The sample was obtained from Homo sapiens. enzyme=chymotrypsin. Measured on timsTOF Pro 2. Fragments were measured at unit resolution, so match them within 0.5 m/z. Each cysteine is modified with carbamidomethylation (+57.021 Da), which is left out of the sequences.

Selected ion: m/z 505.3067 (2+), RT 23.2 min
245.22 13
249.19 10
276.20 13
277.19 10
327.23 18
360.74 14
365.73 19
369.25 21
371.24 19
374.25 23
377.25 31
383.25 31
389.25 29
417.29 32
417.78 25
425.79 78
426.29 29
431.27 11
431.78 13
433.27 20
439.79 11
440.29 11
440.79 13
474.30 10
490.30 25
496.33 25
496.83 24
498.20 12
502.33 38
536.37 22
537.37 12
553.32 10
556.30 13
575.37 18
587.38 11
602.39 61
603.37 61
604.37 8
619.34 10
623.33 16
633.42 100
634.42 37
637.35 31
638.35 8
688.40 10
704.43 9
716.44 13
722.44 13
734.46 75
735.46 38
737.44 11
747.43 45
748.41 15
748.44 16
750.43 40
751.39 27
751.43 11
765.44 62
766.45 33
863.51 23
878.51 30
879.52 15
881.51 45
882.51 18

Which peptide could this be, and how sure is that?
KFTPKYIL
Estimated confidence: 0.99

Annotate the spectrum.
245.22 (y2) | 536.37 (y4) | 633.42 (y5) | 734.46 (y6) | 881.51 (y7) | 276.20 (b2) | 377.25 (b3) | 474.30 (b4) | 602.39 (b5) | 765.44 (b6) | 383.25 (b6^2) | 878.51 (b7) | 716.44 (y6-18) | 863.51 (y7-18) | 747.43 (b6-18) | 496.33 (precursor-18^2) | 634.42 (y5 isotope) | 735.46 (y6 isotope) | 766.45 (b6 isotope) | 879.52 (b7 isotope) | 882.51 (y7 isotope)

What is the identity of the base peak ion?
m/z 633.42 = y5; the last 5 residues (PKYIL), charge 1+.

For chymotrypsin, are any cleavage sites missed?
2, C-terminal to F2 and Y6.

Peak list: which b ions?
b2, b3, b4, b5, b6 and b7.